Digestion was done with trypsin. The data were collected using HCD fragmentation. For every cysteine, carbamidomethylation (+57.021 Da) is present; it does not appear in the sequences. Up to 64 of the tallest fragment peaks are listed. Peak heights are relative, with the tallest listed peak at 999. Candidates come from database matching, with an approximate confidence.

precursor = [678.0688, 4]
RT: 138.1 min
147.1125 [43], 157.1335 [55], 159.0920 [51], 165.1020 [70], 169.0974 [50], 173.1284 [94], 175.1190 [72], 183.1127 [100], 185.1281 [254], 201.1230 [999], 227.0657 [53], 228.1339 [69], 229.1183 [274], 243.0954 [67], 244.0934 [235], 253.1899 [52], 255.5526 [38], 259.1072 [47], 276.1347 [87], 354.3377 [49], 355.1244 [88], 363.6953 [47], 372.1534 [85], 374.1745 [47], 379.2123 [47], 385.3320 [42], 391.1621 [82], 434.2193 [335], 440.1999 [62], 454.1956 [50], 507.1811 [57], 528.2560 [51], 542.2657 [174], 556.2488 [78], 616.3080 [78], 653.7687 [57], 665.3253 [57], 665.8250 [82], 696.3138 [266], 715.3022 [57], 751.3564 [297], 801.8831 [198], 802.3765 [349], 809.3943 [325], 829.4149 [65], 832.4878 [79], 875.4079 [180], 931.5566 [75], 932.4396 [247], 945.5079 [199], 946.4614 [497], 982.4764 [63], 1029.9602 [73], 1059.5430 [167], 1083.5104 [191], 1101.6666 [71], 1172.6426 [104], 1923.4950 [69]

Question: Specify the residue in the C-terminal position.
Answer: Arginine, R.

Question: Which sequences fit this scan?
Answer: DLFQDQVNFTGDVFHHIFDVCR
Chance of being right: 0.99

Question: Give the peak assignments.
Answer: y1 175.1190, a2 201.1230, internal-QV 228.1339, b2 229.1183, internal-QD 244.0934, internal-FQ 276.1347, internal-QDQ 372.1534, internal-FQD 391.1621, y3 434.2193, y8^2+ 542.2657, y10^2+ 665.3253, y10^2+ isotope 665.8250, y5 696.3138, y12^2+ 751.3564, y13^2+ 801.8831, y6 809.3943, y14^2+ 875.4079, y15^2+ 932.4396, y7 946.4614, y8 1083.5104

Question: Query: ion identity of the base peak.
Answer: Ion a2 is the peak at m/z 201.1230: the first 2 residues (DL), charge 1+, minus CO.

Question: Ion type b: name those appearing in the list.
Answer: b2.

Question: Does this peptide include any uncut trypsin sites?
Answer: Missed sites: 0.

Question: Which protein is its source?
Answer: Ribosomal RNA small subunit methyltransferase E (B9G79_03055, A0A1Z3N5D2, Bdellovibrio bacteriovorus), residues 18 to 39; the same sequence is also encoded elsewhere (other genes: 2).